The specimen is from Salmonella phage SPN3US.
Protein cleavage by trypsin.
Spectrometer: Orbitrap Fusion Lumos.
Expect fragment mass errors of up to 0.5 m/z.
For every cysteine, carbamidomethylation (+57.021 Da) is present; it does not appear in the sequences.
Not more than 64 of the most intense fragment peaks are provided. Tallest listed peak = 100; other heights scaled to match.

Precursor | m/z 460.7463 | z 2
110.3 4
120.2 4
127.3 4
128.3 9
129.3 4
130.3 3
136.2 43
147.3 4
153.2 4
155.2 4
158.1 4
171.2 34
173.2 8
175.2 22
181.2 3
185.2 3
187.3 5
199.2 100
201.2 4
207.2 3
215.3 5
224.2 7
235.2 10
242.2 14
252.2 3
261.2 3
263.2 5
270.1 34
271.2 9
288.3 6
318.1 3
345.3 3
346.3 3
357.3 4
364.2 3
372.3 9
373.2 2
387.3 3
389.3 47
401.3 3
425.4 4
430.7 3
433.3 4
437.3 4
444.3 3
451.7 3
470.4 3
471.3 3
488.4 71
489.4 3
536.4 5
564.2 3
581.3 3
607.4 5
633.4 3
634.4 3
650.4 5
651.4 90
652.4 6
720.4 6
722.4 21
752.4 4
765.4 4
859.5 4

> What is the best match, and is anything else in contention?
APTDFTIR
P(correct): 99%
Other candidates: -

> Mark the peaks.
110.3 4 n/a
120.2 4 Imm-F
127.3 4 n/a
128.3 9 n/a
129.3 4 n/a
130.3 3 n/a
136.2 43 n/a
147.3 4 n/a
153.2 4 n/a
155.2 4 n/a
158.1 4 y1-NH3
171.2 34 n/a
173.2 8 n/a
175.2 22 y1
181.2 3 n/a
185.2 3 n/a
187.3 5 n/a
199.2 100 n/a
201.2 4 n/a
207.2 3 n/a
215.3 5 n/a
224.2 7 n/a
235.2 10 n/a
242.2 14 a3
252.2 3 b3-H2O
261.2 3 n/a
263.2 5 n/a
270.1 34 b3
271.2 9 n/a
288.3 6 y2
318.1 3 n/a
345.3 3 n/a
346.3 3 n/a
357.3 4 n/a
364.2 3 n/a
372.3 9 y3-NH3
373.2 2 y3-NH3 iso1
387.3 3 n/a
389.3 47 y3
401.3 3 n/a
425.4 4 n/a
430.7 3 n/a
433.3 4 n/a
437.3 4 n/a
444.3 3 n/a
451.7 3 n/a
470.4 3 n/a
471.3 3 n/a
488.4 71 n/a
489.4 3 n/a
536.4 5 y4
564.2 3 n/a
581.3 3 n/a
607.4 5 n/a
633.4 3 n/a
634.4 3 y5-NH3
650.4 5 n/a
651.4 90 y5
652.4 6 y5 iso1
720.4 6 n/a
722.4 21 n/a
752.4 4 y6
765.4 4 n/a
859.5 4 n/a

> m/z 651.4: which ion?
The m/z 651.4 peak is y5, meaning the last 5 residues (DFTIR), charge 1+.

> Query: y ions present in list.
y1, y2, y3, y4, y5 and y6.